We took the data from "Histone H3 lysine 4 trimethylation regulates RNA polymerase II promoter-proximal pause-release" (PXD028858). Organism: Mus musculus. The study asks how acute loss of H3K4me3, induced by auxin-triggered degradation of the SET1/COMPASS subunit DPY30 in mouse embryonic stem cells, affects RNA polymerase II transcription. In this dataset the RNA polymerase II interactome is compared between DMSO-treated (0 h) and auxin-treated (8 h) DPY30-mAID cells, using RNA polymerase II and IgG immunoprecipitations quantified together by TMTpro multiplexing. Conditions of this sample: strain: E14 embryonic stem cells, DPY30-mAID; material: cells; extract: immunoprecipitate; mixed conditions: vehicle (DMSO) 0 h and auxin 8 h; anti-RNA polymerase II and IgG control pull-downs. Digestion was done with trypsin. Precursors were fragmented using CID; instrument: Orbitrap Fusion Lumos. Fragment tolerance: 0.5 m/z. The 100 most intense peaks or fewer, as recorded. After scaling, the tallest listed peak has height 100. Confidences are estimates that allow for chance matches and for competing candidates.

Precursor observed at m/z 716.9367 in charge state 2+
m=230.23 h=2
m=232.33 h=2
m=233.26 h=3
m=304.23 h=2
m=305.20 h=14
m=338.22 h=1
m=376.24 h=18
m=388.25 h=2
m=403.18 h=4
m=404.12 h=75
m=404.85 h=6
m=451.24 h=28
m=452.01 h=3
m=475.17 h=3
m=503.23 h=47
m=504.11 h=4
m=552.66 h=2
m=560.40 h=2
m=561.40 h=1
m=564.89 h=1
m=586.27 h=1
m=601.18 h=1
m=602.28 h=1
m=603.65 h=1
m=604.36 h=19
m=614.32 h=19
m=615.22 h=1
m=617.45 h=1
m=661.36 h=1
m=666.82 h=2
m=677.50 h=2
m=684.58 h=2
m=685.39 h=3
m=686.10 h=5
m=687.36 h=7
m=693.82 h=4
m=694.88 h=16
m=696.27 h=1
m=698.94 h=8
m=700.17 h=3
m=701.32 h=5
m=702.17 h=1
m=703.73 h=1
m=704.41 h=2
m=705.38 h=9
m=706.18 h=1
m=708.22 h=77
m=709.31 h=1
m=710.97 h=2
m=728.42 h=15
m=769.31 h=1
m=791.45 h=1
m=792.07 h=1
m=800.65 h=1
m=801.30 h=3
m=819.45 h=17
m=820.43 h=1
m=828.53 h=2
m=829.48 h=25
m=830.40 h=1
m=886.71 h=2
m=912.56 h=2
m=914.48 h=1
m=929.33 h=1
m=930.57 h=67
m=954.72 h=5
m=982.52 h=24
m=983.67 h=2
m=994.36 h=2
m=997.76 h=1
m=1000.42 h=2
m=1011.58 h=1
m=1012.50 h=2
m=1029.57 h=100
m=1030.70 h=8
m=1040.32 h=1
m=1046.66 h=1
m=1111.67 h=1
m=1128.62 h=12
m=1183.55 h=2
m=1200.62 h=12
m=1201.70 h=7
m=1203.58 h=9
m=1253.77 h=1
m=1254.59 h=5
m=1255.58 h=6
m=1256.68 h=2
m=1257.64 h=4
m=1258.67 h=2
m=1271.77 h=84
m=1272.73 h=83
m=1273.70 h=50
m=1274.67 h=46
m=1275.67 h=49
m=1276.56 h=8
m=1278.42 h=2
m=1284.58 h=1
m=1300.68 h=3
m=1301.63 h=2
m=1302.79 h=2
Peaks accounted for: 451.24 is y1 +K[TMTpro], 614.32 is y2 +Y, 728.42 is y3 +N, 829.48 is y4 +T, 930.57 is y5 +T, 1029.57 is y6 +V, 404.12 is b1 +[TMTpro]-V, 503.23 is b2 +V, 604.36 is b3 +T, 705.38 is b4 +T, 819.45 is b5 +N, 982.52 is b6 +Y, 687.36 is b4-H2O, 376.24 is a1, 677.50 is a4, 708.22 is parent-H2O^2+, 504.11 is b2 iso1, 615.22 is y2 iso1, 820.43 is b5 iso1, 830.40 is y4 iso1, 983.67 is b6 iso1, 1030.70 is y6 iso1
Candidates:
1) [TMTpro]-VVTTNYK[TMTpro] [near certain]
Monoisotopic mass: 1431.8583 Da | Mass error: +0.4 ppm | Share of listed intensity explained: 51% | Cleavages seen: 6 of 6 | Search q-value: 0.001 | Protein match: General transcription factor IIF subunit 2 (Gtf2f2, Q8R0A0) | Location: 148-154 | Taxon: Mus musculus | Stretches of unproven order: none